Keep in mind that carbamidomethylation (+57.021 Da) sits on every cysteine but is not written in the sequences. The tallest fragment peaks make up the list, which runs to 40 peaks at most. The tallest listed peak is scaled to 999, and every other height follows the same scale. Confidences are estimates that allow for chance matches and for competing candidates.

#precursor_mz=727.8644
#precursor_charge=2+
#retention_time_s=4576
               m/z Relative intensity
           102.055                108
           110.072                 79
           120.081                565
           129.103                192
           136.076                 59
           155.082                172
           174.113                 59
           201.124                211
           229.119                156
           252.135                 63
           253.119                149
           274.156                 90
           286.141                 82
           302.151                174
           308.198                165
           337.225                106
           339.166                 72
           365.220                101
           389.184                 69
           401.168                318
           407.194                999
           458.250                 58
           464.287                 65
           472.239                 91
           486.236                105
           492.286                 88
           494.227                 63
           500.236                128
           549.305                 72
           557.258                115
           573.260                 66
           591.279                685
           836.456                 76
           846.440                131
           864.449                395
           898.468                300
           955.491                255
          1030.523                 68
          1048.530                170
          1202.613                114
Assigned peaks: 120.081 is imm(F) | 155.082 is int(GP) | 201.124 is a2 | 229.119 is b2 | 252.135 is int(GPP) | 253.119 is y2 | 286.141 is b3 | 302.151 is int(PGF) | 308.198 is int(PPI) | 339.166 is int(PSPG) | 365.220 is int(GPPI) | 389.184 is y4-H2O | 401.168 is b4 | 407.194 is y4 | 472.239 is a5 | 486.236 is int(PSPGF) | 492.286 is int(PPIPS) | 494.227 is y5 | 500.236 is b5 | 549.305 is int(PIPSPG) | 557.258 is b6 | 591.279 is y6 | 836.456 is a9 | 846.440 is b9-H2O | 864.449 is b9 | 898.468 is y9 | 955.491 is y10 | 1030.523 is b11-H2O | 1048.530 is b11 | 1202.613 is b13
ID: DLGDVGPPIPSPGFS, probability 0.99
Modifications: none
Monoisotopic mass: 1453.7089 Da
Mass error: +3.7 ppm
Explained intensity: 87%
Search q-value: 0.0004
From protein: Olfactomedin-4 (OLFM4, Q6UX06)
Location: 21-35
Taxon: Homo sapiens
Neutral mass: 1453.714 Da
Residues the ladder does not order: D1-L2, P7-I9, P12-G13, F14-S15

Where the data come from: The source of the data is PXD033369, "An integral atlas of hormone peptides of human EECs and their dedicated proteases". The sample under study is from Homo sapiens. Sample conditions: genotype: wild type. These peptides were analyzed without prior protease digestion. For these measurements the instrument was Orbitrap Exploris 480.